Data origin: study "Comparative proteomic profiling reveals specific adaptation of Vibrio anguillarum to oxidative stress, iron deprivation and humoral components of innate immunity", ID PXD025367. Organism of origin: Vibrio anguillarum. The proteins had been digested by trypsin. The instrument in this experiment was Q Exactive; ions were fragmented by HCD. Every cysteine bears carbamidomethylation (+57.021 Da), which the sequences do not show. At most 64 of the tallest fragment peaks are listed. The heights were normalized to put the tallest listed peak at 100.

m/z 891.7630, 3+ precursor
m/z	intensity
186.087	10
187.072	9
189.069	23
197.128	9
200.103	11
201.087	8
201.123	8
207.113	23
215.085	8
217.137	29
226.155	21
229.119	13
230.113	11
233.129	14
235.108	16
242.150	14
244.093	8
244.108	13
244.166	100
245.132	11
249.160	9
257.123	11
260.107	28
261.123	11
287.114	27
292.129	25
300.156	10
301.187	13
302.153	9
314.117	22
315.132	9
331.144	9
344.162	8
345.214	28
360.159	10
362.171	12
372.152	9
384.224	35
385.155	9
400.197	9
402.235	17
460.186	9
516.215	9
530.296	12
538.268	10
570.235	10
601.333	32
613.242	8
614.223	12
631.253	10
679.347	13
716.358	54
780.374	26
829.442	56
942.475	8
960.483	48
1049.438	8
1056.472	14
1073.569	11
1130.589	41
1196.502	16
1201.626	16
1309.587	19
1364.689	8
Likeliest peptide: GMAAEGNPYTGFLYAGLMIDAQGTPK [99%]
Mods: none
Chemical formula: C119H181N29O37S2
Calculated mass: 2672.2615 Da
Mass error: +2.1 ppm
Explained intensity: 81%
Protein match: Phosphoribosylamine--glycine ligase (purD, A0AAW4ART4)
Measured neutral mass: 2672.267 Da
Explained peaks: int(QG) 186.087 | int(EG) 187.072 | b(2) 189.069 | int(AQ) 200.103 | int(AE) 201.087 | int(ID-CO) 201.123 | int(YA-CO) 207.113 | int(LM-CO) 217.137 | y(2)-H2O 226.155 | int(ID) 229.119 | int(PY-CO) 233.129 | int(YA) 235.108 | int(AGL) 242.150 | y(2) 244.166 | int(LM) 245.132 | int(AQG) 257.123 | b(3) 260.107 | int(PY) 261.123 | int(YAG) 292.129 | int(IDA) 300.156 | int(GLM) 302.153 | int(DAQ) 315.132 | b(4) 331.144 | int(PYT-H2O) 344.162 | y(3) 345.214 | int(MID) 360.159 | int(PYT) 362.171 | int(AEGN) 372.152 | y(4)-H2O 384.224 | y(4) 402.235 | b(5) 460.186 | y(5) 530.296 | y(6) 601.333 | b(7)-H2O 613.242 | b(7)-NH3 614.223 | b(7) 631.253 | int(PYTGFL) 679.347 | y(7) 716.358 | y(8) 829.442 | y(9)-H2O 942.475 | y(9) 960.483 | b(11) 1049.438 | y(10) 1073.569 | y(11) 1130.589 | b(12) 1196.502 | y(12) 1201.626 | b(13) 1309.587 | y(13) 1364.689